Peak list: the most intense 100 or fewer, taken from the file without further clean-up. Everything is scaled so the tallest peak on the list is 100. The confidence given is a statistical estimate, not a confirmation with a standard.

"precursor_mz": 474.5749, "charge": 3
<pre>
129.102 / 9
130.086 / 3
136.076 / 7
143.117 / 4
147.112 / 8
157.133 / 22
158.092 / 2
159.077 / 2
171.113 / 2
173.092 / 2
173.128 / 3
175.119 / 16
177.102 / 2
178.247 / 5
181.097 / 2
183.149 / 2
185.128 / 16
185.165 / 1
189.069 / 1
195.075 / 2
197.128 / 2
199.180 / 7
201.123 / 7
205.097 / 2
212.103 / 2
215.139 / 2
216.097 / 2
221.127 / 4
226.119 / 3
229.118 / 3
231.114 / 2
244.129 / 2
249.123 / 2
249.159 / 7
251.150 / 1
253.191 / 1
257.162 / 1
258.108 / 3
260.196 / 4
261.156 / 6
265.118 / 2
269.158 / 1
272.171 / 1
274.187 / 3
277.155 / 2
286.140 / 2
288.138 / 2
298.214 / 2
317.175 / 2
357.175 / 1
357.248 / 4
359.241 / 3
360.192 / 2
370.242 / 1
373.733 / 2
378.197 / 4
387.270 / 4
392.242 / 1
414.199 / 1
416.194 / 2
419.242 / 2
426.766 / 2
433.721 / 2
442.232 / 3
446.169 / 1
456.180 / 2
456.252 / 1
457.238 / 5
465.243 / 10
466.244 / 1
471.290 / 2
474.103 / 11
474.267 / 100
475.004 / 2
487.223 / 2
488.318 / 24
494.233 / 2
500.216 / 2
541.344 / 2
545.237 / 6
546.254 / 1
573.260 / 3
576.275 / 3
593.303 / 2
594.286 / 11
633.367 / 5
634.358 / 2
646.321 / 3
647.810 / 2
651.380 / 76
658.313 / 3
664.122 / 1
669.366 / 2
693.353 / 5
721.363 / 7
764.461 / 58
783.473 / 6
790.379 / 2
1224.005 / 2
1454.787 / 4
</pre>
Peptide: MGVQEIAVEGFNK
P(correct): 90%
Modifications: none; Molecular formula: C62H100N16O20S; Calculated mass: 1420.7021 Da; Precursor mass error: +0.6 ppm; From protein: Cytosol aminopeptidase (g.23098, A0A1B6G7K8); Residues: 130-142; Precursor neutral mass: 1420.703 Da
Assignments: 147.112 (y1) | 261.156 (y2) | 465.243 (y4) | 594.286 (y5) | 693.353 (y6) | 189.069 (b2) | 288.138 (b3) | 416.194 (b4) | 545.237 (b5) | 658.313 (b6) | 129.102 (y1-H2O) | 130.086 (y1-NH3) | 244.129 (y2-NH3) | 576.275 (y5-H2O) | 466.244 (y4 13C)
Likely also present: ALIYTLVR (2+, m/z 474.80): 175.119 (y1) | 185.128 (b2) | 274.187 (y2) | 298.214 (b3) | 387.270 (y3) | 488.318 (y4) | 651.380 (y5) | 764.461 (y6)

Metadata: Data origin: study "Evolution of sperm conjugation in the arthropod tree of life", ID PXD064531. Conditions of this sample: organism: Cuerna striata; material: spermatostyles (pooled from several males); extract: SDS-PAGE gel slice, in-gel tryptic digest; fraction: gel slice 2. The protein sample was treated with trypsin for digestion. The peptides were measured on Orbitrap Fusion Lumos.